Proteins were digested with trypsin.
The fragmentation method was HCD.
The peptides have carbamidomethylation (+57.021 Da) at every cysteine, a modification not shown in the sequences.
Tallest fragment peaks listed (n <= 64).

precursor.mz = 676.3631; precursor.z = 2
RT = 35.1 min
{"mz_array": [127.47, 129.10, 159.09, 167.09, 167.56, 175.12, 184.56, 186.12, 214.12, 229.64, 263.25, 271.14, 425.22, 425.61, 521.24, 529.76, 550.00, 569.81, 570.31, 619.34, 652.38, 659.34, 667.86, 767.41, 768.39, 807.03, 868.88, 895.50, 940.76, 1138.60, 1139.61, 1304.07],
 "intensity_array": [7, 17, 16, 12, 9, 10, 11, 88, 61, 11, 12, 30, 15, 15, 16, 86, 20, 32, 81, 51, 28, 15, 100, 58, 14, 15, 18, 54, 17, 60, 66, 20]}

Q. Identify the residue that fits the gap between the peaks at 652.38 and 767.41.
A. Measured gap 115.03 versus residue mass 115.03: a match to aspartate (D).

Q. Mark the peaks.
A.
159.09 W immonium
175.12 y1
186.12 a2
214.12 b2
271.14 b3
425.22 y3
569.81 y9²⁺
619.34 y10²⁺
652.38 y5
667.86 p-NH3²⁺
767.41 y6
895.50 y7
1138.60 y9

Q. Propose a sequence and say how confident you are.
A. NVGWKDKVSYR - 0.99

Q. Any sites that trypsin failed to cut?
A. Cleavage was missed after K5 and K7, for a total of 2.

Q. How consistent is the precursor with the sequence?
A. The calculated m/z comes out at 676.3595, for an error of +5.3 ppm.

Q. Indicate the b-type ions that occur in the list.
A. b2 and b3.

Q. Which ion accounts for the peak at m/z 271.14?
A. Assignment for m/z 271.14: b3, i.e. the first 3 residues (NVG), charge 1+.